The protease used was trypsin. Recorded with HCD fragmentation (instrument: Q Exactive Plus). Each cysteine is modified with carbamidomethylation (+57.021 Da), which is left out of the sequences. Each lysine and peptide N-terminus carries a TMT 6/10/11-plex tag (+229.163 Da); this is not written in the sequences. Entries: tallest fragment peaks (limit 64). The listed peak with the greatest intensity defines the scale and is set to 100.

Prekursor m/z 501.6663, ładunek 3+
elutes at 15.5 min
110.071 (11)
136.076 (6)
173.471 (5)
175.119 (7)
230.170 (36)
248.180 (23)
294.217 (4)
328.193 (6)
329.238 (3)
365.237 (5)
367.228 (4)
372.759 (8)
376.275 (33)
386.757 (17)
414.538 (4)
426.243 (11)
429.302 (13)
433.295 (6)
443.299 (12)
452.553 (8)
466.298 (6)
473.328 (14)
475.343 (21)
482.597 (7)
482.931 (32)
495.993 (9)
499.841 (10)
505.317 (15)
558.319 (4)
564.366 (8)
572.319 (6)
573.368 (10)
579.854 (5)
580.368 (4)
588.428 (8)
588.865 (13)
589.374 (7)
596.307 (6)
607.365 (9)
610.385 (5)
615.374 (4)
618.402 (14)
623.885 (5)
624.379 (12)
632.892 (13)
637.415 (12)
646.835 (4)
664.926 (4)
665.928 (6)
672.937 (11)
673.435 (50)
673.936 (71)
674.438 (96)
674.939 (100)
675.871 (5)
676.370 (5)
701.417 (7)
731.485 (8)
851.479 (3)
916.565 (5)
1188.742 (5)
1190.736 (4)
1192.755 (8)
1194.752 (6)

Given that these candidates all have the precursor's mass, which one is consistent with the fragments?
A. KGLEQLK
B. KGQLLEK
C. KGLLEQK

KGQLLEK, listed as B. Count the b and y ions that match: 4 for A, 10 for B and 4 for C.

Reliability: 0.99
Matched peaks: 376.275: y1+, 505.317: y2+, 618.402: y3+, 731.485: y4+, 916.565: y6+, 294.217: b1++, 386.757: b3++, 443.299: b4++, 499.841: b5++, 564.366: b6++, 495.993: prec-NH3+++, 230.170: cleaved tag